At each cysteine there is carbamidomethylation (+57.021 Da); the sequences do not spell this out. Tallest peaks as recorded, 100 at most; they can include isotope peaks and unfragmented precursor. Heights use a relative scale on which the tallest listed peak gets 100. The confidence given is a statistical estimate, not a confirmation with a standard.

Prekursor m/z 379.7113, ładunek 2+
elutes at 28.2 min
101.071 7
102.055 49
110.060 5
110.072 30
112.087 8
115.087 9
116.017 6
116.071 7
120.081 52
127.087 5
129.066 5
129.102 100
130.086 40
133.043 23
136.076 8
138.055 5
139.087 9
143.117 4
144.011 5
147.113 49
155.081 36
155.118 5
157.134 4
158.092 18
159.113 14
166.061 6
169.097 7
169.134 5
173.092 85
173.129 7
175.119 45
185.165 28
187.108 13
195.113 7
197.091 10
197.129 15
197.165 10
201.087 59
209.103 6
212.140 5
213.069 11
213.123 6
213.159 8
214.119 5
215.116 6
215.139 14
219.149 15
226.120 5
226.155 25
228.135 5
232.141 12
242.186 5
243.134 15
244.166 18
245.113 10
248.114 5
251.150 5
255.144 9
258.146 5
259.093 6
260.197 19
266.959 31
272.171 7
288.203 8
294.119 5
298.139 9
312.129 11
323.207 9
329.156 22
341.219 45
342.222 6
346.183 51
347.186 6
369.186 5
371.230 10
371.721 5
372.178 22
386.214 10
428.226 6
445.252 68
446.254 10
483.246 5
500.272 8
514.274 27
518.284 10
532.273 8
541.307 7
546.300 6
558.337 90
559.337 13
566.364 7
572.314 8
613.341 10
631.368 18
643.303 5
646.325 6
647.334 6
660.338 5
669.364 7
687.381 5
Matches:
1) AELVNGR (99%)
Modifications: none
Chemical formula: C31H55N11O11
Error: -0.3 ppm
Backbone bonds with an ion: 6 of 6
Protein: Chlorophyll a-b binding protein 4, chloroplastic (LHCA4, P27521)
Protein positions: 95-101
Observed mass: 757.408 Da
Peptide ends: one end was not made by the enzyme
Residues the ladder does not order: none
Ions assigned:
102.055 Imm-E
112.087 Imm-R-NH3
158.092 y1-NH3
173.092 a2
175.119 y1
201.087 b2
215.116 y2-NH3
232.141 y2
329.156 y3-NH3
346.183 y3
347.186 y3 13C
428.226 y4-NH3
445.252 y4
446.254 y4 13C
541.307 y5-NH3
558.337 y5
559.337 y5 13C
669.364 y6-H2O
687.381 y6

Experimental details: The biological source of the sample is Arabidopsis thaliana. Immunoprecipitation-mass spectrometry was used to identify proteins interacting with the receptor-like kinase FERONIA in Arabidopsis, using FER-GFP transgenic plants. A control pull-down was compared with FER-GFP pull-downs at 0 h and 6 h. The digest was prepared with trypsin. Mass spectrometer Q Exactive Plus, fragmentation HCD.